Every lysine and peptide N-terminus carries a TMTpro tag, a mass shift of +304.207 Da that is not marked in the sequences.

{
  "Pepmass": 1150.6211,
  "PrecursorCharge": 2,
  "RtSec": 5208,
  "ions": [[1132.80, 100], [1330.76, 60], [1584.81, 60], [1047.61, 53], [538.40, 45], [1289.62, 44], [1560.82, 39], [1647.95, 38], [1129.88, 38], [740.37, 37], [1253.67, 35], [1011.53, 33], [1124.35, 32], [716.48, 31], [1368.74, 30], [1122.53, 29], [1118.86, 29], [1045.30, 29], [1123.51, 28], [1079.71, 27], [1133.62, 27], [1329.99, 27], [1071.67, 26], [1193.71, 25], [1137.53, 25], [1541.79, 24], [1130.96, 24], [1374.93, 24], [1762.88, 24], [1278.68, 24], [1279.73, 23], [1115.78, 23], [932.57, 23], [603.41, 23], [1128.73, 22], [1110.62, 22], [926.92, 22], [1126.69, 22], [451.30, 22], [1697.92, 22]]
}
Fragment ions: 451.30 y1, 538.40 y2, 740.37 y4, 1011.53 y7, 1253.67 y9, 1368.74 y10, 1584.81 y12, 1697.92 y13, 603.41 b3, 716.48 b4, 932.57 b6, 1047.61 b7, 1289.62 b9, 1560.82 b12, 1647.95 b13, 1762.88 b14, 1122.53 y8-H2O
Leading candidate: ANLISEDIESAISDSK
Match probability: 0.99
Chemical formula: C86[13C]14H168N20[15N]4O36; Calculated monoisotopic mass: 2299.2404 Da; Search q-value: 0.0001; Neutral mass: 2299.228 Da; Order not shown by the fragments: A1-L3, S5-E6, I8-E9, S10-I12

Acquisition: The sample originates from Homo sapiens. Conditions of this sample: strain: HEK293T; material: cultured cells; extract: AHA-labelled newly synthesized proteins, streptavidin enrichment. Proteolysis was carried out with trypsin. Spectra were acquired by CID fragmentation; the instrument was Orbitrap Fusion Lumos. Fragment masses are of low resolution, good to about 0.5 m/z.